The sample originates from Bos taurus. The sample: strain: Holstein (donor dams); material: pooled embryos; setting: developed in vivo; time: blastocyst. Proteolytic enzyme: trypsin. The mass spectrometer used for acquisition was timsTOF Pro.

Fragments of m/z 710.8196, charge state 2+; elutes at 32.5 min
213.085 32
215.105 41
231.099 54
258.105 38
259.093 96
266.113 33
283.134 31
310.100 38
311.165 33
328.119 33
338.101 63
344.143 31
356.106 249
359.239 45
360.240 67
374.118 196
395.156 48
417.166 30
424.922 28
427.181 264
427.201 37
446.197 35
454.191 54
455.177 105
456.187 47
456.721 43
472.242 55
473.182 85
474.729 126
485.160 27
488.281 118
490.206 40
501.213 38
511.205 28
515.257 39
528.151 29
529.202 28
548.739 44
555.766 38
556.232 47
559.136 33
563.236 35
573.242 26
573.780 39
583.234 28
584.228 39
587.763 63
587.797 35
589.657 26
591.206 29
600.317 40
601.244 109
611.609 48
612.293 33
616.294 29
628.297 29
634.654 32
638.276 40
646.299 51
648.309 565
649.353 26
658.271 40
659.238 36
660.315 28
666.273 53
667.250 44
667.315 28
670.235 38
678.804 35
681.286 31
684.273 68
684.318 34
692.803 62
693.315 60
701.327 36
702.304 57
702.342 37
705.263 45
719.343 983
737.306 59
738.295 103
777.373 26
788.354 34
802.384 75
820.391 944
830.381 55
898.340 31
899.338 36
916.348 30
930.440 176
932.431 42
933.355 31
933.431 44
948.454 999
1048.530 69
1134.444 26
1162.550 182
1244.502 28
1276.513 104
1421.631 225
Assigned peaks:
359.239 → y_3 +ALR
488.281 → y_4 +E
648.309 → y_5 +C[Carbamidomethyl]
719.343 → y_6 +A
820.391 → y_7 +T
948.454 → y_8 +Q
474.729 → y_8++
1162.550 → y_10 +DV
646.299 → y_11++ +E
259.093 → b_2 +EE
374.118 → b_3 +D
473.182 → b_4 +V
601.244 → b_5 +Q
702.304 → b_6 +T
933.355 → b_8 +AC[Carbamidomethyl]
701.327 → y_6-H2O
802.384 → y_7-H2O
930.440 → y_8-H2O
515.257 → y_9-H2O++
356.106 → b_3-H2O
455.177 → b_4-H2O
583.234 → b_5-H2O
584.228 → b_5-NH3
684.273 → b_6-H2O
916.348 → b_8-NH3
231.099 → a_2
344.143 → internal EDV
Leading candidate: EEDVQTAC[Carbamidomethyl]EALR [secure, 99%]
Mods: carbamidomethylation on C8
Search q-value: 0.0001
Protein's organism: Bos taurus
Precursor neutral mass: 1419.625 Da